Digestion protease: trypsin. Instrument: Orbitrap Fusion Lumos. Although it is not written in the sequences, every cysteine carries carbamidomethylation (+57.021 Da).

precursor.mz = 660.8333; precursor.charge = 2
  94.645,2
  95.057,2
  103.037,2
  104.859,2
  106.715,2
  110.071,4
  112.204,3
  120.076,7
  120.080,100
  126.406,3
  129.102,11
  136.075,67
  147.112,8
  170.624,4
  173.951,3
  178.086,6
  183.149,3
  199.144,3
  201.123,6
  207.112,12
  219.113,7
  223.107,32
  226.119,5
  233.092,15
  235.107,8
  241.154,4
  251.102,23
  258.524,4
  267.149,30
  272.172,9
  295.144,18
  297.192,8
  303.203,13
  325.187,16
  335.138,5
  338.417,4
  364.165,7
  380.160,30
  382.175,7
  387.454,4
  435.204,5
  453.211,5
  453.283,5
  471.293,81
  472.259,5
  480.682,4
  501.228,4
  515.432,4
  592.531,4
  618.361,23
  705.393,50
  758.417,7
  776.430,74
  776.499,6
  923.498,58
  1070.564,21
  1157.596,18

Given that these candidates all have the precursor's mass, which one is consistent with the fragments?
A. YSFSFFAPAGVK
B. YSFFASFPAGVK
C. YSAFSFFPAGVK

Best fit: B
How many b and y ions does each candidate match? 7 for A, 10 for B and 7 for C.

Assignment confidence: 0.99
Peaks accounted for: 120.080 is Imm-F, 129.102 is y1-H2O, 136.075 is Imm-Y, 147.112 is y1, 207.112 is int SF-CO, 219.113 is int FA, 223.107 is a2, 226.119 is int PAG, 233.092 is b2-H2O, 235.107 is int SF, 251.102 is b2, 267.149 is int FF-CO, 295.144 is int FF, 303.203 is y3, 325.187 is int PAGV, 364.165 is int SFF-H2O, 380.160 is b3-H2O, 382.175 is int SFF, 453.211 is int SFFA, 471.293 is y5, 618.361 is y6, 705.393 is y7, 758.417 is y8-H2O, 776.430 is y8, 923.498 is y9, 1070.564 is y10, 1157.596 is y11